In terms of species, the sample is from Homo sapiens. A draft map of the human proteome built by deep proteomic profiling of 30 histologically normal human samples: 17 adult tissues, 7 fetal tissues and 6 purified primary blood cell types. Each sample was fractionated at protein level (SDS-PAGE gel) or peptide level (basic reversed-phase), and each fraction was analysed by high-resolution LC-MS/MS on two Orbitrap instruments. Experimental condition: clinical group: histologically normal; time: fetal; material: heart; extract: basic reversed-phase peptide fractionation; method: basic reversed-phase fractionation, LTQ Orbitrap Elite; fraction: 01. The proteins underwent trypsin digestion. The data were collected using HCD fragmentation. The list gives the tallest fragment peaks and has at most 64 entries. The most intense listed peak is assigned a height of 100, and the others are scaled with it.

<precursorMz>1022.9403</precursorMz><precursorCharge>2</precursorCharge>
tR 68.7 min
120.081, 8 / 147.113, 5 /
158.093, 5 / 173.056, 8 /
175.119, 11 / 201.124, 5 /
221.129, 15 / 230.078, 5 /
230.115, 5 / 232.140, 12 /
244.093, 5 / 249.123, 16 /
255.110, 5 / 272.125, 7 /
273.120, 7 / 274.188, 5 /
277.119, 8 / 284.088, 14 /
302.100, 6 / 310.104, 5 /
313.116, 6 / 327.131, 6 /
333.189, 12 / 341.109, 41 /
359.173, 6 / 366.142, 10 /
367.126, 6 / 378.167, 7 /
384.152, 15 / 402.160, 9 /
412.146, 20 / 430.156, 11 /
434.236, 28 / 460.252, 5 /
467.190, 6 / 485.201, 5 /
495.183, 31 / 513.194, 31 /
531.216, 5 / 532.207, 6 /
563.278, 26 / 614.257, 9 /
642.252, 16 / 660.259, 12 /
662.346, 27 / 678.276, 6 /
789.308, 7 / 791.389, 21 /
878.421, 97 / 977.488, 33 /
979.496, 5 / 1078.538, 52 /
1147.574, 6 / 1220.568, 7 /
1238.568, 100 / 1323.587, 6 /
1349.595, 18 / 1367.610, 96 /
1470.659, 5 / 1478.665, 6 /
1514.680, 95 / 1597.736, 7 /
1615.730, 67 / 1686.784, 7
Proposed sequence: EGDGATFEC(cam)TVSEVETTGR [high]
PTMs: carbamidomethylation on C9 | Precursor error: -1.5 ppm | Share of listed intensity explained: 82% | Bond coverage: 15 of 18 | Protein: Obscurin-like protein 1 (OBSL1, O75147) | Protein positions: 1732-1750 | Neutral mass: 2043.866 Da | Residues whose order the peaks leave open: E1-D3, G4-A5
Ion assignments:
m/z 120.081: imm(F)
m/z 158.093: y1-NH3
m/z 173.056: GD internal
m/z 175.119: y1
m/z 201.124: TV internal
m/z 221.129: TF-CO internal
m/z 230.078: GDG internal
m/z 230.115: GAT internal
m/z 232.140: y2
m/z 244.093: DGA internal
m/z 249.123: TF internal
m/z 277.119: FE internal
m/z 284.088: b3-H2O
m/z 302.100: b3
m/z 333.189: y3
m/z 341.109: b4-H2O
m/z 378.167: TFE internal
m/z 402.160: a5
m/z 412.146: b5-H2O
m/z 430.156: b5
m/z 434.236: y4
m/z 513.194: b6-H2O
m/z 563.278: y5
m/z 660.259: b7-H2O
m/z 662.346: y6
m/z 678.276: b7
m/z 789.308: b8-H2O
m/z 791.389: y7
m/z 878.421: y8
m/z 977.488: y9
m/z 1078.538: y10
m/z 1220.568: y11-H2O
m/z 1238.568: y11
m/z 1349.595: y12-H2O
m/z 1367.610: y12
m/z 1514.680: y13
m/z 1615.730: y14